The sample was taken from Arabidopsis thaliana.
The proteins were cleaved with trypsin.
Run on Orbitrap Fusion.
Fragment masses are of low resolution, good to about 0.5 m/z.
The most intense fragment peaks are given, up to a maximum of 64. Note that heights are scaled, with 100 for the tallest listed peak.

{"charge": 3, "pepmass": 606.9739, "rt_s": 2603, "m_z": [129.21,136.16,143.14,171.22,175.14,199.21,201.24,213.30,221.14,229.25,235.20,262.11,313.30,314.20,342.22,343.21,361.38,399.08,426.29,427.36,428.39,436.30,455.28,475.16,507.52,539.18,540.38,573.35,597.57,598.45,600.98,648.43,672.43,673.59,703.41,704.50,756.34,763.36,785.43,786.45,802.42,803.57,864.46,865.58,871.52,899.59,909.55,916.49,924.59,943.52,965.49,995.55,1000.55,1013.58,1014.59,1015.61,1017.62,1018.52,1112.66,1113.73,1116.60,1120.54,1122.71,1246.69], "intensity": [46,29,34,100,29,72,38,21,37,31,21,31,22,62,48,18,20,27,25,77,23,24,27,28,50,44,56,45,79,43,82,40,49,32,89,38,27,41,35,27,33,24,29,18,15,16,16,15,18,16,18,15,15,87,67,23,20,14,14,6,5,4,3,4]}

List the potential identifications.
GFHITFVNTVYNHNR
Confidence in the match: 99%
Not ruled out: none in contention

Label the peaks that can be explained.
136.16 [immonium Y]; 175.14 [y(1)]; 314.20 [a(3)]; 342.22 [b(3)]; 426.29 [y(3)]; 455.28 [b(4)]; 539.18 [y(13)+++]; 540.38 [y(4)]; 600.98 [prec-H2O+++]; 703.41 [y(5) or b(6)]; 802.42 [y(6)]; 916.49 [b(8)]; 1000.55 [y(8)-NH3 or b(9)-NH3]; 1017.62 [b(9) or y(8)]; 1246.69 [y(10)-NH3]

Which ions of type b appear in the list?
b3, b4 and b8.

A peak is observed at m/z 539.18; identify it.
m/z 539.18 corresponds to y(13)+++, i.e. the last 13 residues (HITFVNTVYNHNR), charge 3+.

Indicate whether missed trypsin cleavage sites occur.
No missed sites.